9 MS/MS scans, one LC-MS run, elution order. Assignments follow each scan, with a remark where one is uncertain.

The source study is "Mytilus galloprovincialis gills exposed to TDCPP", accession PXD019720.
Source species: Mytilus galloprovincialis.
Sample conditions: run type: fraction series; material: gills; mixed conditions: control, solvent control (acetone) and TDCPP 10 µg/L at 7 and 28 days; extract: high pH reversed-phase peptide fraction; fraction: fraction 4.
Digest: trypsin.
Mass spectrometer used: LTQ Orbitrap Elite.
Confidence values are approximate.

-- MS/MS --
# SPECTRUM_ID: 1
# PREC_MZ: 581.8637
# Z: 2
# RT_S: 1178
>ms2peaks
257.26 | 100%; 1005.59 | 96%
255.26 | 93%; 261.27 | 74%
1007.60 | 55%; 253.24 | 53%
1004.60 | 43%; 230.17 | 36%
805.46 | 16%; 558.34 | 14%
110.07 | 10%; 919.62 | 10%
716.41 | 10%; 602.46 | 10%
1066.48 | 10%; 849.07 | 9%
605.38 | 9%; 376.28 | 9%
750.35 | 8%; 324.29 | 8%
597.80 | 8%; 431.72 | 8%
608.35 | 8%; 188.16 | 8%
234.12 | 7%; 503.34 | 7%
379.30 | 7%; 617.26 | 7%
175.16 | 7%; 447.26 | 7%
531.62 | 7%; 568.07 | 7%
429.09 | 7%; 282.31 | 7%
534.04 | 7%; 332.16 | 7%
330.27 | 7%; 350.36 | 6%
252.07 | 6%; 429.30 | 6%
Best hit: K(+229.16)AEASAK(+229.16) (50%); (+229.16)-KAEASAK(+229.16) (15%)
The site of the modification is ambiguous.
Peaks accounted for under the best match:
230.17	intact tag
330.27	a1
376.28	y1
429.30	b2
558.34	b3
605.38	y4
716.41	b5
805.46	y6

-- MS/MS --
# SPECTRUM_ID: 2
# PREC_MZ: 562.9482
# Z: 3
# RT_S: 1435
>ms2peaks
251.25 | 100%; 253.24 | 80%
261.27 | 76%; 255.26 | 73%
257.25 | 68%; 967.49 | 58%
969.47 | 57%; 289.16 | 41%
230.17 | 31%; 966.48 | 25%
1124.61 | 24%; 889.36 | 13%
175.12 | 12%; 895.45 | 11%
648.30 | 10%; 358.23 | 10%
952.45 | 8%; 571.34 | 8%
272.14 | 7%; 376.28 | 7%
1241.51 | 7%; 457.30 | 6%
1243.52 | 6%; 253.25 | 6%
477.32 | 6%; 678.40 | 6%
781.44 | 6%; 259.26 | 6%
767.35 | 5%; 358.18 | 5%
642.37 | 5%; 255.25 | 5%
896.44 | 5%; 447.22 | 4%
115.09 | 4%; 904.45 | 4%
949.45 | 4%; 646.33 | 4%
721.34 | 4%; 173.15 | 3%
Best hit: (+229.16)-QVNARPC(+57.02)NNN(+0.98)NR (85%)
Monoisotopic mass: 1685.8219 Da | Mass error: +0.5 ppm
Peaks accounted for:
175.12	y1
230.17	intact tag
272.14	y2-NH3
289.16	y2
358.23	b1
457.30	b2
571.34	b3
889.36	y7

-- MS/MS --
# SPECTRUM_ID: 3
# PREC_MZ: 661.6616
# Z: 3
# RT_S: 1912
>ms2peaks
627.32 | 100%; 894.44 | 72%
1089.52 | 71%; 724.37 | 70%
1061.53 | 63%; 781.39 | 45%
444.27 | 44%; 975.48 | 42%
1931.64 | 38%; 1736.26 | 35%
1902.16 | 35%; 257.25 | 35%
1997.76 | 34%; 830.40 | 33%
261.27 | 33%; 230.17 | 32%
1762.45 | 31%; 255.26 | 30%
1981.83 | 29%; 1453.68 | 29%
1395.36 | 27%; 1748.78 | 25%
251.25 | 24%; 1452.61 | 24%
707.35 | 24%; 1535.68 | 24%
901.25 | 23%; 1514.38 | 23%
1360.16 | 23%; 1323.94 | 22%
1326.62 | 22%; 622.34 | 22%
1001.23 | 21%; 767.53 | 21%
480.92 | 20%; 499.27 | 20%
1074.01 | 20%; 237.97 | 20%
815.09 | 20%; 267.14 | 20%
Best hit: (+229.16)-RGSMGEAGNP(+15.99)GPP(+15.99)GQPGR (20%); (+229.16)-RGSMGEAGNP(+15.99)GPPGQP(+15.99)GR (20%)
The site of the modification is ambiguous.
Peaks accounted for under the best match:
230.17	intact tag
627.32	y6
707.35	y7-NH3
724.37	y7
781.39	y8
830.40	b6-NH3
894.44	y9
975.48	b8
1061.53	a9
1089.52	b9

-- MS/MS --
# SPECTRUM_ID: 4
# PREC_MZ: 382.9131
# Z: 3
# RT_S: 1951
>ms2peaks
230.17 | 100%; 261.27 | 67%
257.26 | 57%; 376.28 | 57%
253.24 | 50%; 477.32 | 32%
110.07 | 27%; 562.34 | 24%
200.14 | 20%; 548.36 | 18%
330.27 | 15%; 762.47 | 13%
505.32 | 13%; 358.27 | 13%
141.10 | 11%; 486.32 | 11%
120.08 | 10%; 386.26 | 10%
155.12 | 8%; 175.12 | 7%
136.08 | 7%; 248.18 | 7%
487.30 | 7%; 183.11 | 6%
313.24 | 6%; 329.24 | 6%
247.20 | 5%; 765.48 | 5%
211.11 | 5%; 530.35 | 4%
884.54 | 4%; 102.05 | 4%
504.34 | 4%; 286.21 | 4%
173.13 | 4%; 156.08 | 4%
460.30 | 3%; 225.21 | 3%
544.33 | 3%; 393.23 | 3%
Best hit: not identified

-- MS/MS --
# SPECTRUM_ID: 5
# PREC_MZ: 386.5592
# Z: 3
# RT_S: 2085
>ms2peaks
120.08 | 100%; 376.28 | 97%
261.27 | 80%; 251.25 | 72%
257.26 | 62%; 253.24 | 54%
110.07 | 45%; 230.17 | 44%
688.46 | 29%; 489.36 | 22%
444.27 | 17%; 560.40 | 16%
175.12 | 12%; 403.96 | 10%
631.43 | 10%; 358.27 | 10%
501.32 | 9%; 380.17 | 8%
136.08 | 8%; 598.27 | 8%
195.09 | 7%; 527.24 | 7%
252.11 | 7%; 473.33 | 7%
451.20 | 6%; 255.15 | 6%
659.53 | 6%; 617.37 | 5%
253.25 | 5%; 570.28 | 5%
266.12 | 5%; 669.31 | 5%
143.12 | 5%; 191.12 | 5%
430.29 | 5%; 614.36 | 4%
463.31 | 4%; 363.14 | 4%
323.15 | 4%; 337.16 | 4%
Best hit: FANHGAAIK(+229.16) (99%)
Monoisotopic mass: 1156.6556 Da | Mass error: +0.2 ppm
Peaks accounted for:
110.07	immonium H
120.08	immonium F
191.12	a2
195.09	internal HG
230.17	intact tag
252.11	internal NH
266.12	internal HGA
323.15	internal ANH
337.16	internal HGAA
358.27	y1-H2O
376.28	y1
380.17	internal ANHG
489.36	y2
527.24	b5
560.40	y3
570.28	a6
598.27	b6
631.43	y4
669.31	b7
688.46	y5

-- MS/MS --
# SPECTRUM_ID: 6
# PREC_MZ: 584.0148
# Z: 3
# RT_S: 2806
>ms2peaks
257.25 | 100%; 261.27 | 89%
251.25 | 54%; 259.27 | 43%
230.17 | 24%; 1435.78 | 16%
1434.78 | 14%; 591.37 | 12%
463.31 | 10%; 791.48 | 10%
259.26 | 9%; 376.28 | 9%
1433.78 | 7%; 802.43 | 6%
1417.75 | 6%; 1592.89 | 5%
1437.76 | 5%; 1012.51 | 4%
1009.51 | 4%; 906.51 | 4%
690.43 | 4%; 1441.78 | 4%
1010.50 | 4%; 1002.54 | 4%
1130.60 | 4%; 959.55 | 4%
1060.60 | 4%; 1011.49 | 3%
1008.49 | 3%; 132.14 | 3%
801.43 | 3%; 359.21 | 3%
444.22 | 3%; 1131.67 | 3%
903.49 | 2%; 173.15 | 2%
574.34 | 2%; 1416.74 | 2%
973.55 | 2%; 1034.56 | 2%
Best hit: (+229.16)-EK(+229.16)QDTVQSK(+229.16) (90%)
Monoisotopic mass: 1749.0241 Da | Mass error: -0.9 ppm
Peaks accounted for:
230.17	intact tag
359.21	b1
376.28	y1
463.31	y2
574.34	y3-NH3
591.37	y3
690.43	y4
791.48	y5
906.51	y6
959.55	b4
1034.56	y7
1060.60	b5

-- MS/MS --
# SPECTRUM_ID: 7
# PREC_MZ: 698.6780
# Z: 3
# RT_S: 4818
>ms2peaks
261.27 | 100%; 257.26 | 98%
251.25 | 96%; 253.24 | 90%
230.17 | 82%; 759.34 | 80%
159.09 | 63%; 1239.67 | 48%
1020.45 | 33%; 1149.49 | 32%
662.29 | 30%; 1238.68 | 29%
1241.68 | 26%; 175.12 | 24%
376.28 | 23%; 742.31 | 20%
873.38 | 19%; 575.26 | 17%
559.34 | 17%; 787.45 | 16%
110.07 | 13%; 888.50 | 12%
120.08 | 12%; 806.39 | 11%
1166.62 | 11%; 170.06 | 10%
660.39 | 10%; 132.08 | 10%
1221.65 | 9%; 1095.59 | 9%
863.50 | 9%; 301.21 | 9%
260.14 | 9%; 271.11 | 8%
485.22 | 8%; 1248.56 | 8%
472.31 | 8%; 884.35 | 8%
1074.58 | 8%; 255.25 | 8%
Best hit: WTSNK(+229.16)VEFNPSGNNDR (99%)
Monoisotopic mass: 2093.0129 Da | Mass error: -0.4 ppm
Peaks accounted for:
120.08	immonium F
159.09	immonium W
175.12	y1
230.17	intact tag
260.14	a2
559.34	internal SNK(+229.16)
575.26	y5
660.39	internal TSNK(+229.16)
662.29	y6
742.31	y7-NH3
759.34	y7
873.38	y8
1020.45	y9
1074.58	b7
1149.49	y10
1221.65	b8
1248.56	y11

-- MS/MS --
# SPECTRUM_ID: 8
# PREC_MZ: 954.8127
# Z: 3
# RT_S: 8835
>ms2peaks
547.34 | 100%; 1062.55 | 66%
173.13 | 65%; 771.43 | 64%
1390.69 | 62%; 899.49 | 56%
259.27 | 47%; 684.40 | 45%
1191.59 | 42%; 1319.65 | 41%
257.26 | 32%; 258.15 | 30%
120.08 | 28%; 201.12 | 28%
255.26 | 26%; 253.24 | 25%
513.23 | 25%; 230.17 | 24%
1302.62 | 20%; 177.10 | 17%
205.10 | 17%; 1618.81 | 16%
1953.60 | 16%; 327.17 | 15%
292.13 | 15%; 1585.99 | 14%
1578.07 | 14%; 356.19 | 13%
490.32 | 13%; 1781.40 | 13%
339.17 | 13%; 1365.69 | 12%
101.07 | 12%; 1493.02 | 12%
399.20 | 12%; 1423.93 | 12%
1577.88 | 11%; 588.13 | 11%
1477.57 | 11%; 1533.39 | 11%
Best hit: SIGFSPTQADLQNIAQEYGASHGNK(+229.16) (90%)
Monoisotopic mass: 2861.4147 Da | Mass error: +0.6 ppm
Peaks accounted for:
101.07	immonium Q
120.08	immonium F
173.13	a2
177.10	internal GF-CO
201.12	b2
205.10	internal GF
230.17	intact tag
258.15	b3
292.13	internal GFS
327.17	internal PTQ
356.19	internal LQN
490.32	y2
513.23	internal PTQAD
547.34	y3
684.40	y4
771.43	y5
899.49	y7
1062.55	y8
1191.59	y9
1302.62	y10-NH3
1319.65	y10
1390.69	y11

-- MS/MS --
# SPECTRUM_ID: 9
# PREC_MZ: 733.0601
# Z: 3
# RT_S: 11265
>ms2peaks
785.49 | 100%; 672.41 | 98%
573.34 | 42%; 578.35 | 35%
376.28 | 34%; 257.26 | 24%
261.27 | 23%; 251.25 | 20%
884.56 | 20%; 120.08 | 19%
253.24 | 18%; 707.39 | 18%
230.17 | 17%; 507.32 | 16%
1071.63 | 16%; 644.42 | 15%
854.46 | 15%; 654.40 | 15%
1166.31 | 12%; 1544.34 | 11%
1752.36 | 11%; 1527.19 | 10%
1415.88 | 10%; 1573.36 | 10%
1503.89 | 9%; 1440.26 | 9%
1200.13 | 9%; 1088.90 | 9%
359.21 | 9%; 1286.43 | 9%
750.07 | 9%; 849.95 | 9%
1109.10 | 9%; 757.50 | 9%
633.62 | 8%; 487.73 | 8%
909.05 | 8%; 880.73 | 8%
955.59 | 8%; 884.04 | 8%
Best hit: (+229.16)-ELTVIVADTGDFEAMK(+229.16) (90%)
Monoisotopic mass: 2196.1754 Da | Mass error: -7.7 ppm
Peaks accounted for:
120.08	immonium F
230.17	intact tag
359.21	b1
376.28	y1
507.32	y2
573.34	b3
578.35	y3
644.42	a4
654.40	b4-H2O
672.41	b4
707.39	y4
757.50	a5
785.49	b5
854.46	y5
884.56	b6
955.59	b7